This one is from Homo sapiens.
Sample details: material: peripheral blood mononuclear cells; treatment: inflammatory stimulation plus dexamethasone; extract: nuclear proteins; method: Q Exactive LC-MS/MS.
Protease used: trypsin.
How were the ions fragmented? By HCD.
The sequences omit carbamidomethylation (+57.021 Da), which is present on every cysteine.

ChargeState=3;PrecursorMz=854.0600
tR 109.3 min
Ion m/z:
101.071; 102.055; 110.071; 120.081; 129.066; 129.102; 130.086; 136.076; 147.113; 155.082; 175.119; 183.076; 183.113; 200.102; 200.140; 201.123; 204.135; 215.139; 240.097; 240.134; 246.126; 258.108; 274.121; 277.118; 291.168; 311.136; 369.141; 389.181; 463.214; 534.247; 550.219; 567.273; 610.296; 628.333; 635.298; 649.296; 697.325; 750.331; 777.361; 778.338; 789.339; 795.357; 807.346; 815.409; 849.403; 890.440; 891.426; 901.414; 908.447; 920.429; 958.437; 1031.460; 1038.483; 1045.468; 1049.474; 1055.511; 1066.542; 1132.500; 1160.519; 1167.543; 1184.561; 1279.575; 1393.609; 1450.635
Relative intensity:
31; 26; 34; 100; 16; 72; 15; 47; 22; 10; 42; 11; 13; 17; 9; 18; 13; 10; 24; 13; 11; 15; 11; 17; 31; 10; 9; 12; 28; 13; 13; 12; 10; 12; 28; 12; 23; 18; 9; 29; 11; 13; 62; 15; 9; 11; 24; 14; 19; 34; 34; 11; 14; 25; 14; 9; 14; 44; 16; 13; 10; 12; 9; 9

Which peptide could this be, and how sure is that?
* QVDSHVELFEAQQELGDTAGN[Deamidated]SGK - 90%

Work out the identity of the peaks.
147.113 (y1); 204.135 (y2); 291.168 (y3); 463.214 (y5); 534.247 (y6); 635.298 (y7); 750.331 (y8); 807.346 (y9); 920.429 (y10); 1049.474 (y11); 795.357 (b7); 908.447 (b8); 1055.511 (b9); 1184.561 (b10); 129.102 (y1-H2O); 130.086 (y1-NH3); 789.339 (y9-H2O); 1031.460 (y11-H2O); 1160.519 (y12-NH3); 550.219 (b5-NH3); 649.296 (b6-NH3); 777.361 (b7-H2O); 778.338 (b7-NH3); 389.181 (b7-H2O^2+); 890.440 (b8-H2O); 891.426 (b8-NH3); 1038.483 (b9-NH3); 1167.543 (b10-NH3); 101.071 (a1); 200.140 (a2); 129.066 (internal AG); 200.102 (internal AQ); 240.097 (internal QE-H2O); 258.108 (internal QE); 277.118 (internal FE); 102.055 (immonium E); 110.071 (immonium H); 120.081 (immonium F)

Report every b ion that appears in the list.
b7, b8, b9 and b10.

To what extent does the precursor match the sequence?
Calc. m/z 854.0648, error -5.6 ppm.